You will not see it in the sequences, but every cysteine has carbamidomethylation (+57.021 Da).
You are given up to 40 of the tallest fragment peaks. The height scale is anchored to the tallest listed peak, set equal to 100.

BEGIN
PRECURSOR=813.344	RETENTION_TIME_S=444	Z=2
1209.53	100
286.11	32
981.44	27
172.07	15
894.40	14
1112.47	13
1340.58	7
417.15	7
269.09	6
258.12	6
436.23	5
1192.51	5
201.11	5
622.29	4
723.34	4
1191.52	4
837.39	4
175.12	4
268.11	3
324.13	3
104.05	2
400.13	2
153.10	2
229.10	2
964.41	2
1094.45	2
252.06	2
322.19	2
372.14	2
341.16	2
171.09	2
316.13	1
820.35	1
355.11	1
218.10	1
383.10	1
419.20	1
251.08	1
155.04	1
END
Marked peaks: 175.12 -> y1+ +R, 322.19 -> y2+ +F, 436.23 -> y3+ +N, 622.29 -> y5+ +GE, 723.34 -> y6+ +T, 837.39 -> y7+ +N, 894.40 -> y8+ +G, 981.44 -> y9+ +S, 1112.47 -> y10+ +M, 1209.53 -> y11+ +P, 1340.58 -> y12+ +M, 172.07 -> b2+ +NG, 286.11 -> b3+ +N, 417.15 -> b4+ +M, 820.35 -> y7-NH3+, 964.41 -> y9-NH3+, 1094.45 -> y10-H2O+, 1191.52 -> y11-H2O+, 1192.51 -> y11-NH3+, 155.04 -> b2-NH3+, 268.11 -> b3-H2O+, 269.09 -> b3-NH3+, 400.13 -> b4-NH3+, 258.12 -> a3+, 201.11 -> internal MP-CO, 229.10 -> internal MP, 316.13 -> internal PMS, 104.05 -> M immonium
Assignment: NGNMPMSGNTGENFR
Match probability: 0.99
Modified residues: none; Calculated mass: 1624.6722 Da; Intensity explained: 94%; Bond coverage: 12 of 14; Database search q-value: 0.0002; Order not shown by the fragments: N1-G2, G11-E12

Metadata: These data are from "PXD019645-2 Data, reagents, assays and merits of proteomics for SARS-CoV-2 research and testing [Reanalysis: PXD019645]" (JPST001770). The enzyme used for digestion was trypsin. Acquired on Orbitrap Fusion Lumos.